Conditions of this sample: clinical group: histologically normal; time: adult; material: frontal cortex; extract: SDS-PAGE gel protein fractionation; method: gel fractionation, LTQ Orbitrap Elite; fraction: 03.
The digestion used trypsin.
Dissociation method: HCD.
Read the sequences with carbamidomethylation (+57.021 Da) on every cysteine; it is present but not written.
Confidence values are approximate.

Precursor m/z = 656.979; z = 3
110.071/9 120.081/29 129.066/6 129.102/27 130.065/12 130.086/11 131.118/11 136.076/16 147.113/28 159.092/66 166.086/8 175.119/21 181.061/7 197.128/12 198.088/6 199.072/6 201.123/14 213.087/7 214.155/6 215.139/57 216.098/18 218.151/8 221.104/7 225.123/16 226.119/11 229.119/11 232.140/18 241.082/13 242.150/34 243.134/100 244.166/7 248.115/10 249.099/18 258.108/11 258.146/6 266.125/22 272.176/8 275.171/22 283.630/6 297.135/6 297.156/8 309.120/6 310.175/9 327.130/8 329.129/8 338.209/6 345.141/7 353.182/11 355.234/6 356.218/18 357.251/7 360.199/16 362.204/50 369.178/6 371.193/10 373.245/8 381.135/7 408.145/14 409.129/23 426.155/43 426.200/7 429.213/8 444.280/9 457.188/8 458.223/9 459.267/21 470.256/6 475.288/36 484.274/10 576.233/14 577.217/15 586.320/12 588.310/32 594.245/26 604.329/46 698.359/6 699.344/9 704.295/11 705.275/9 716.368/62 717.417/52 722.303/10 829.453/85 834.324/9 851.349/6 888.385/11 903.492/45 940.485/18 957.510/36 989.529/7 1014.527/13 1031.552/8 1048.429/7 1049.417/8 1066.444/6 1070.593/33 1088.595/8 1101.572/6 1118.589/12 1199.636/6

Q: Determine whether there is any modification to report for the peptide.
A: No, nothing to report.

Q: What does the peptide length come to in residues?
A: Length: 17 residues.

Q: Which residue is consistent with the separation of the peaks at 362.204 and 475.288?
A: Observed difference: 113.084. Matching residue: leucine or isoleucine (L/I). Residue mass: 113.084.

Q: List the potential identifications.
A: QHCPAQESQWLELSGAK - 99%

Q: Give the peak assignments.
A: imm(H) (110.071); GA internal (129.066); y1-H2O (129.102); y1-NH3 (130.086); y1 (147.113); imm(W) (159.092); SQ-H2O internal (198.088); y2-NH3 (201.123); LE-CO internal (215.139); SQ internal (216.098); y2 (218.151); LE-H2O internal (225.123); LE internal (243.134); b2-H2O (248.115); b2-NH3 (249.099); QE internal (258.108); y3-NH3 (258.146); b2 (266.125); y3 (275.171); PAQ internal (297.156); QES-H2O internal (327.130); CPA internal (329.129); LEL-H2O internal (338.209); QES internal (345.141); LEL internal (356.218); y4 (362.204); b3-H2O (408.145); b3-NH3 (409.129); b3 (426.155); PAQE internal (426.200); WLE internal (429.213); CPAQ internal (457.188); y5 (475.288); b5-H2O (576.233); b5-NH3 (577.217); y6-H2O (586.320); b5 (594.245); y6 (604.329); b6-H2O (704.295); b6-NH3 (705.275); y7 (717.417); b6 (722.303); b7-NH3 (834.324); b7 (851.349); y8 (903.492); y9-NH3 (1014.527); y9 (1031.552); b9-H2O (1048.429); b9-NH3 (1049.417); b9 (1066.444); y10 (1118.589)

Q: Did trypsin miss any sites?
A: It has none.

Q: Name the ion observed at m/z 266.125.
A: m/z 266.125 represents b2, namely the first 2 residues (QH), charge 1+.

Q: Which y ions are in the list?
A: y1, y2, y3, y4, y5, y6, y7, y8, y9 and y10.